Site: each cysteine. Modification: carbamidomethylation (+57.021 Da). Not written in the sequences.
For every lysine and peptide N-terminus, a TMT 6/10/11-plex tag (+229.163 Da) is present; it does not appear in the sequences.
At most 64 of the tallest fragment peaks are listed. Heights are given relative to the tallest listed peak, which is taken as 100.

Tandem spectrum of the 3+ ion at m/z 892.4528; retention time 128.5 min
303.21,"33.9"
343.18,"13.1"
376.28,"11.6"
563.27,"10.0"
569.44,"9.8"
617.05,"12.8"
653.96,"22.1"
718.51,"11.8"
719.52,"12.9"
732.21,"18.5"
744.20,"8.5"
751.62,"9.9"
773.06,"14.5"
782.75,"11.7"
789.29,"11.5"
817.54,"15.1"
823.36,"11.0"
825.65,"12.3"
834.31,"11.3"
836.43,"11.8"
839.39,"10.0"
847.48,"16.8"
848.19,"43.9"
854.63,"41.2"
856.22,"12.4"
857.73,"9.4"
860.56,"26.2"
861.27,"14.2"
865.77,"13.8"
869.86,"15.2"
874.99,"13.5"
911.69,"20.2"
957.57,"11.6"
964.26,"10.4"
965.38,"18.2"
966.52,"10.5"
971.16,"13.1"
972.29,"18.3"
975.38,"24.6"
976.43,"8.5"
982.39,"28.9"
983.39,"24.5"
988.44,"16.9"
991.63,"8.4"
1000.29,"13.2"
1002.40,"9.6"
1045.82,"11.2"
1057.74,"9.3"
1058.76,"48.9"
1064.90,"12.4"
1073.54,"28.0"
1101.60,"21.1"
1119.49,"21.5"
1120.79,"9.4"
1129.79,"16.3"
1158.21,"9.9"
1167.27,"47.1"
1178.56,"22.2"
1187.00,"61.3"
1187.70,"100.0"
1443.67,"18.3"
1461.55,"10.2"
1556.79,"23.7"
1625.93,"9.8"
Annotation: y2+ at 303.21; y6+ at 854.63; y7+ at 982.39; y8+ at 1119.49; y9++ at 617.05; y11+ at 1461.55; y18++ at 1167.27; b1+ at 343.18; b3+ at 569.44; b4+ at 732.21; b5+ at 860.56; b6+ at 988.44; b7+ at 1101.60; b10+ at 1443.67; b11+ at 1556.79; b12++ at 847.48; b13++ at 911.69; b14++ at 991.63; b16++ at 1129.79; b17++ at 1187.00; y7-NH3+ at 965.38; y18-H2O++ at 1158.21; b16-H2O++ at 1120.79; y7-NH3+ M+1 at 966.52
Plausible peptides:
* IPEYQQLLNDIHQCYLDQR: almost certain
PTMs: only the fixed ones; Elemental formula: C115[13C]4H184N31[15N]O36S; Monoisotopic mass: 2674.3376 Da; Precursor error: -0.4 ppm; Matched intensity: 43%; Cleavages seen: 14 of 18; Protein match: Conserved oligomeric Golgi complex subunit 3 (COG3, Q96JB2); Taxon: Homo sapiens; Residues the ladder does not order: P2-E3, N9-D10, Y15-L16, Q18-R19

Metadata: The sample under study is from Homo sapiens. The sample: fraction: 18. Enzymatic digestion was performed using trypsin. Acquired on Orbitrap Fusion Lumos with CID. Expect fragment mass errors of up to 0.5 m/z.